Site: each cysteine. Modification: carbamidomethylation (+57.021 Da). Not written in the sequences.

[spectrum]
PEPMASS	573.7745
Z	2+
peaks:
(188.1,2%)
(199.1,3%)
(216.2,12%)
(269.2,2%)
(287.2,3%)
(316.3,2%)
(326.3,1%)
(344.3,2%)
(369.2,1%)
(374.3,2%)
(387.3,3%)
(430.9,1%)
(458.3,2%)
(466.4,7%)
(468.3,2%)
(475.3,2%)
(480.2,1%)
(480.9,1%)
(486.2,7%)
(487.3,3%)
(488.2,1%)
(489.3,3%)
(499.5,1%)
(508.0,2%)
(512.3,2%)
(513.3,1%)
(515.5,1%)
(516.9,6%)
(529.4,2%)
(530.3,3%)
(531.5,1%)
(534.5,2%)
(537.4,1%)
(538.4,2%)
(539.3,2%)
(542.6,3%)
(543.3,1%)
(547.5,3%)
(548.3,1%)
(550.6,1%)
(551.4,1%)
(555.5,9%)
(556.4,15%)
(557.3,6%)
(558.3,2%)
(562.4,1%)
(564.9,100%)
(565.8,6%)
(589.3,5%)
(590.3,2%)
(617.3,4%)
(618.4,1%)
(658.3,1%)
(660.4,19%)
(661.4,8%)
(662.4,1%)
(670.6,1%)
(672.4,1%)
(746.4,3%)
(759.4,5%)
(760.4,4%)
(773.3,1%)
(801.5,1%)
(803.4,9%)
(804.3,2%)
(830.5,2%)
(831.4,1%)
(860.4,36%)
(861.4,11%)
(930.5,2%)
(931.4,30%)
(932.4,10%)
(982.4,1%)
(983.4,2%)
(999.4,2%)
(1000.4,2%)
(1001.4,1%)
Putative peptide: NTAGGEQDNLK - almost certain
Mods: none
Formula: C45H75N15O20
Mass error: +2.8 ppm
Cleavages seen: 8 of 10
Precursor neutral mass: 1145.534 Da
Residues whose order the peaks leave open: D8-L10
Peak annotations: 199.1: b(2)-NH3+, 216.2: b(2)+, 287.2: b(3)+, 466.4: y(9)++, 489.3: y(4)+, 512.3: b(6)-H2O+, 516.9: y(10)++, 530.3: b(6)+, 564.9: precursor-H2O++, 617.3: y(5)+, 618.4: y(5)+ 13C, 746.4: y(6)+, 803.4: y(7)+, 804.3: y(7)+ 13C, 860.4: y(8)+, 861.4: y(8)+ 13C, 931.4: y(9)+, 932.4: y(9)+ 13C, 983.4: b(10)-NH3+, 1000.4: b(10)+, 1001.4: b(10)+ 13C

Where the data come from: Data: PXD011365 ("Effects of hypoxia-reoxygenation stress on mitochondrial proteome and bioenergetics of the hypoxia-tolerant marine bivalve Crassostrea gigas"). The sample was obtained from Magallana gigas. Conditions of this sample: material: gill mitochondria; extract: phosphoprotein-enriched mitochondrial proteins. The digest was prepared with trypsin. Expect fragment mass errors of up to 0.5 m/z.